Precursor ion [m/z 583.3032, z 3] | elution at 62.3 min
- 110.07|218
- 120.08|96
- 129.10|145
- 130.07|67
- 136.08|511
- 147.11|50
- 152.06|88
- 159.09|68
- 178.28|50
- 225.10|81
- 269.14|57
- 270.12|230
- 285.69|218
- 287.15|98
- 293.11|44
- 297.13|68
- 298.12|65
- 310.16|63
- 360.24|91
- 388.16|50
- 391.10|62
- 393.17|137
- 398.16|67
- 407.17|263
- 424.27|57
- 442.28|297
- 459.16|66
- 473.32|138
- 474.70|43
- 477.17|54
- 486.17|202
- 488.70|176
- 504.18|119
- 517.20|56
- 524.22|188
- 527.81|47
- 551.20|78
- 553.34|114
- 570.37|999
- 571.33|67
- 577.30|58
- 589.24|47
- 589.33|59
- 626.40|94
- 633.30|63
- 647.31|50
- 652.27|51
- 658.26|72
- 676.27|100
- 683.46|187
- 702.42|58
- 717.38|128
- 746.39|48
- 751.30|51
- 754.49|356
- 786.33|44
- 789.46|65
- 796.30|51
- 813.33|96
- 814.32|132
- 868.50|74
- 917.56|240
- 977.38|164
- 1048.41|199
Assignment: QWYESHYALPLGRK
Reliability: 99%
Molecular formula: C82H118N22O21
Theoretical neutral mass: 1746.8842 Da
Error: +2.0 ppm
Backbone bonds with an ion: 10 of 13
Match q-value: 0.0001
From protein: Small ribosomal subunit protein eS8 (Rps8, P62242)
Protein positions: 111-124
Species: Mus musculus
Neutral mass: 1746.888 Da
Matched peaks:
- 110.07|218 Imm-H
- 120.08|96 ?
- 129.10|145 y1-H2O
- 130.07|67 ?
- 136.08|511 Imm-Y
- 147.11|50 y1
- 152.06|88 ?
- 159.09|68 Imm-W
- 178.28|50 ?
- 225.10|81 int(SH)
- 269.14|57 ?
- 270.12|230 ?
- 285.69|218 y5 2+
- 287.15|98 a2
- 293.11|44 int(YE)
- 297.13|68 b2-H2O
- 298.12|65 b2-NH3
- 310.16|63 ?
- 360.24|91 y3
- 388.16|50 int(SHY)
- 391.10|62 ?
- 393.17|137 ?
- 398.16|67 ?
- 407.17|263 b6-H2O 2+
- 424.27|57 int(PLGR)
- 442.28|297 ?
- 459.16|66 ?
- 473.32|138 y4
- 474.70|43 ?
- 477.17|54 ?
- 486.17|202 ?
- 488.70|176 b7-H2O 2+
- 504.18|119 ?
- 517.20|56 int(YESH)
- 524.22|188 b8-H2O 2+
- 527.81|47 y9 2+
- 551.20|78 ?
- 553.34|114 y5-NH3
- 570.37|999 y5
- 571.33|67 y10 2+
- 577.30|58 precursor-H2O 3+
- 589.24|47 b4-H2O
- 589.33|59 ?
- 626.40|94 ?
- 633.30|63 ?
- 647.31|50 ?
- 652.27|51 ?
- 658.26|72 ?
- 676.27|100 b5-H2O
- 683.46|187 y6
- 702.42|58 ?
- 717.38|128 y12 2+
- 746.39|48 ?
- 751.30|51 ?
- 754.49|356 y7
- 786.33|44 ?
- 789.46|65 ?
- 796.30|51 ?
- 813.33|96 b6-H2O
- 814.32|132 b6-NH3
- 868.50|74 ?
- 917.56|240 y8
- 977.38|164 b7-NH3
- 1048.41|199 b8-NH3

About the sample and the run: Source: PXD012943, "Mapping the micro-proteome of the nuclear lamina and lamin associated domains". The sample was prepared from Mus musculus. Digestion enzyme: trypsin. Instrument = LTQ Orbitrap; fragmentation = HCD.